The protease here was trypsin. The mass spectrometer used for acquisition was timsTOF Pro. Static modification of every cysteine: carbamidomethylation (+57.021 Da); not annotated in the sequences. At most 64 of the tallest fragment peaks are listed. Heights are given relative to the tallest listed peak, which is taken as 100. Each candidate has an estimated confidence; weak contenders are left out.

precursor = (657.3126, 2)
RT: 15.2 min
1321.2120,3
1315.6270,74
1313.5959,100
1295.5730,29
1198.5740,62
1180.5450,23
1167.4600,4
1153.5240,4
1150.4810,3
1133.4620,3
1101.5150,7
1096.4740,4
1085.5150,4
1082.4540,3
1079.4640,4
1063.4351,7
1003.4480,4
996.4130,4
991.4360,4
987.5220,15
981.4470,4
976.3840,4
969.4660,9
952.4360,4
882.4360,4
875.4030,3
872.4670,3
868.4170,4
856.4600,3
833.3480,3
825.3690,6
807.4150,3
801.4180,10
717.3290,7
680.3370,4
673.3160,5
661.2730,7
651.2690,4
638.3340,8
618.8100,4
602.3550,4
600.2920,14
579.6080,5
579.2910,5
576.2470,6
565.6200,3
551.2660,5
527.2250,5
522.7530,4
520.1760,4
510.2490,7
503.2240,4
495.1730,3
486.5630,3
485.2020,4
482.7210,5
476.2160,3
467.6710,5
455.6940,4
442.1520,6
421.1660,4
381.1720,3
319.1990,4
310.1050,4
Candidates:
1. DPDNAYRYTAK, probability 98%
Chemical formula: C57H84N16O20 | Theoretical neutral mass: 1312.6048 Da | Mass error: +4.5 ppm | Explained intensity: 44% | Cleavages seen: 6 of 10 | Observed mass: 1312.611 Da | Order taken from the database: D3-N4, Y6-Y8, A10-K11
Assigned peaks: y3 = 319.1990; y6 = 801.4180; y7 = 872.4670; y9 = 1101.5150; y9++ = 551.2660; y10 = 1198.5740; b4 = 442.1520; b9 = 1096.4740; y8-NH3 = 969.4660; y10-H2O = 1180.5450; b3-H2O = 310.1050; b5-H2O = 495.1730; b9-NH3 = 1079.4640; b10-NH3 = 1150.4810; p = 1313.5959; PDNAYR internal = 717.3290